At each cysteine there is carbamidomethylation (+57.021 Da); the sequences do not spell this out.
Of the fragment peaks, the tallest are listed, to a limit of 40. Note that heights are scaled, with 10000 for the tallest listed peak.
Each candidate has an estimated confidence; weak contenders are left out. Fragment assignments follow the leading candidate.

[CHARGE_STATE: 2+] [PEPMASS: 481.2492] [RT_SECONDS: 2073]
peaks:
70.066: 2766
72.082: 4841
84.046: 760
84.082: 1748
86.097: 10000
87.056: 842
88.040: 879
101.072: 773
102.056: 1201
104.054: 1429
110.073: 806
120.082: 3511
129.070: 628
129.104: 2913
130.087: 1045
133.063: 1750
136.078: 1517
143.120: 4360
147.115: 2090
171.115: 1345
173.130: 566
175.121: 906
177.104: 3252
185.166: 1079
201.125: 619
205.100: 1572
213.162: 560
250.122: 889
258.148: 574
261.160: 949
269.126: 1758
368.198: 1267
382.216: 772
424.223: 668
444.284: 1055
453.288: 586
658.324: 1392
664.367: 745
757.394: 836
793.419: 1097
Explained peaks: 72.08 is immonium V | 84.08 is immonium K-NH3 | 87.06 is immonium N | 120.08 is immonium F | 129.10 is y1-H2O+ | 130.09 is y1-NH3+ | 136.08 is immonium Y | 147.12 is y1+ | 177.10 is a2+ | 205.10 is b2+ | 261.16 is y2+ | 424.22 is y3+ | 658.32 is y5+ | 757.39 is y6+
ID: GFVSFYNK
Probability: 99%
Matched intensity: 41%
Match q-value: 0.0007
Source protein: Nucleolysin TIAR (TIAL1, Q01085)
Residues: 141-148
Protein's organism: Homo sapiens
Cleavage: one end was not made by the enzyme

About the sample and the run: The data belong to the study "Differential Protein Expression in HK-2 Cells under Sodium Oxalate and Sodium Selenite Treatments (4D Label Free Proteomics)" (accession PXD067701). Sample: Homo sapiens. Sample details: strain: HK-2; material: cells. Proteolysis: trypsin. The spectra come from Q Exactive, and fragmentation was by HCD.